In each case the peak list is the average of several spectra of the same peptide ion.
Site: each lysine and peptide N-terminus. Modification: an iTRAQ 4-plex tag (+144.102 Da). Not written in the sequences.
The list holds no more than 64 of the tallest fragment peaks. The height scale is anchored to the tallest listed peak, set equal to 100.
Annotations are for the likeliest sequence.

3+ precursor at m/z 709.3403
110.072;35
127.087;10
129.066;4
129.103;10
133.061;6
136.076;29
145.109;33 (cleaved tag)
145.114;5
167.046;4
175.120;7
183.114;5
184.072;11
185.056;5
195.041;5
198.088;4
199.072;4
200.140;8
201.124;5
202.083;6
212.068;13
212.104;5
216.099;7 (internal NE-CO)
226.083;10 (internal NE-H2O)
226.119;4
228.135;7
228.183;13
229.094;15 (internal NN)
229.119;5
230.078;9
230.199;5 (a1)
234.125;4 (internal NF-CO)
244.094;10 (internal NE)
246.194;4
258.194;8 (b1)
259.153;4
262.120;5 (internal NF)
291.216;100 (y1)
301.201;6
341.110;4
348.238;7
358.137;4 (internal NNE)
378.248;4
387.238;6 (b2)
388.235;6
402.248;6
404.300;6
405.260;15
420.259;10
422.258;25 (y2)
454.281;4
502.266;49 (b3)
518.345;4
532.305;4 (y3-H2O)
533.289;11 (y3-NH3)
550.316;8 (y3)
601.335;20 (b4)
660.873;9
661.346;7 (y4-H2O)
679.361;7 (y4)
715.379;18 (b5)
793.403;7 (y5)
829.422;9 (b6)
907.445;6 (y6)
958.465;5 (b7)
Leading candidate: IEDVNNENFNNEQMK
How sure: 0.99
Modifications: only the fixed ones
Formula: C83[13C]6H140N24[15N]2O32S
Monoisotopic mass: 2124.9990 Da

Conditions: Material from Plasmodium falciparum was analysed. Which fragmentation method? HCD.